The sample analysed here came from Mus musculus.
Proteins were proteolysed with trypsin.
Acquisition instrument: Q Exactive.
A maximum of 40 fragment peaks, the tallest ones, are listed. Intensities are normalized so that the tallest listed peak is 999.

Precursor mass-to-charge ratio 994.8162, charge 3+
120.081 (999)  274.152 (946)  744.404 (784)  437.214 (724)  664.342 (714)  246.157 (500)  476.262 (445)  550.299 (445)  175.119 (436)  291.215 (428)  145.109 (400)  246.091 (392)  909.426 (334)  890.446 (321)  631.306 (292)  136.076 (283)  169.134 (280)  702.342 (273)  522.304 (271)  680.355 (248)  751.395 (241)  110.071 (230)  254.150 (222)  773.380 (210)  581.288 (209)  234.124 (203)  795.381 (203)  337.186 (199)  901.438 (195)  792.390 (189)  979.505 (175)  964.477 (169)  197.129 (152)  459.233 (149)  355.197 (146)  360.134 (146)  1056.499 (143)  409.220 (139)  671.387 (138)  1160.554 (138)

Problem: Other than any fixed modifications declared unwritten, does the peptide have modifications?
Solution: Yes, it bears an iTRAQ 4-plex tag on the N-terminus and carbamidomethylation on C18.

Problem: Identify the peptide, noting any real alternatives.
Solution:
* (itraq4)-EYLNMNFFPVGTIVEYEC(cam)RPGFR - 99%

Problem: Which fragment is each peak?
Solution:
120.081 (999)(Imm-F)  274.152 (946)(b1)  744.404 (784)(?)  437.214 (724)(b2)  664.342 (714)(b4)  246.157 (500)(a1)  476.262 (445)(y4)  550.299 (445)(b3)  175.119 (436)(y1)  291.215 (428)(?)  145.109 (400)(intact tag)  246.091 (392)(int NM)  909.426 (334)(b6)  890.446 (321)(y15++)  631.306 (292)(?)  136.076 (283)(Imm-Y)  169.134 (280)(int PV-CO)  702.342 (273)(?)  522.304 (271)(a3)  680.355 (248)(?)  751.395 (241)(?)  110.071 (230)(?)  254.150 (222)(int PVG)  773.380 (210)(?)  581.288 (209)(?)  234.124 (203)(?)  795.381 (203)(b5)  337.186 (199)(?)  901.438 (195)(?)  792.390 (189)(y6)  979.505 (175)(?)  964.477 (169)(?)  197.129 (152)(int PV)  459.233 (149)(y4-NH3)  355.197 (146)(int PVGT)  360.134 (146)(int NMN)  1056.499 (143)(b7)  409.220 (139)(a2)  671.387 (138)(?)  1160.554 (138)(?)

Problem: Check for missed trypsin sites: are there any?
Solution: Zero.